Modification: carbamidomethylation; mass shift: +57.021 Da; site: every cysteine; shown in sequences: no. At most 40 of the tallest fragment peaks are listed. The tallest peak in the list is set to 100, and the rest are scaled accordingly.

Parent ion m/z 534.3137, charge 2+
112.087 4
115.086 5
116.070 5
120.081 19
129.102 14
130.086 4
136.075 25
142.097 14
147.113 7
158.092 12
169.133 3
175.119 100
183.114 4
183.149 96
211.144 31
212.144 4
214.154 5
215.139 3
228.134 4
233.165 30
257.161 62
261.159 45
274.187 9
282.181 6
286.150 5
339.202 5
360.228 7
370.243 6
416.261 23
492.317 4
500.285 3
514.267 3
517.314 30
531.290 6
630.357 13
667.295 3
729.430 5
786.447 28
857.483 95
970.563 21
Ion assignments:
- y1, 175.119
- y3, 416.261
- y4, 531.290
- y5, 630.357
- y6, 729.430
- y7, 786.447
- y8, 857.483
- y9, 970.563
- b2, 211.144
- b3, 282.181
- b4, 339.202
- y1-NH3, 158.092
- y2-NH3, 286.150
- a2, 183.149
- int. AGV, 228.134
- R-NH3 immonium, 112.087
- b2 iso1, 212.144
Plausible peptides:
* PIAGVVDLQR (secure)
PTMs: none; Calculated monoisotopic mass: 1066.6135 Da; Precursor error: -0.6 ppm; Share of listed intensity explained: 60%; Cleavages seen: 8 of 9; Protein: 2-ketoacid reductase (ycdW, Q1LS72); Residues whose order the peaks leave open: L8-Q9

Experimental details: Species sampled: Cupriavidus metallidurans CH34. Conditions of this sample: medium: Tris-buffered mineral salt medium with sodium gluconate. The proteins had been digested by trypsin. Instrument: Orbitrap Exploris 480 (fragmentation by HCD).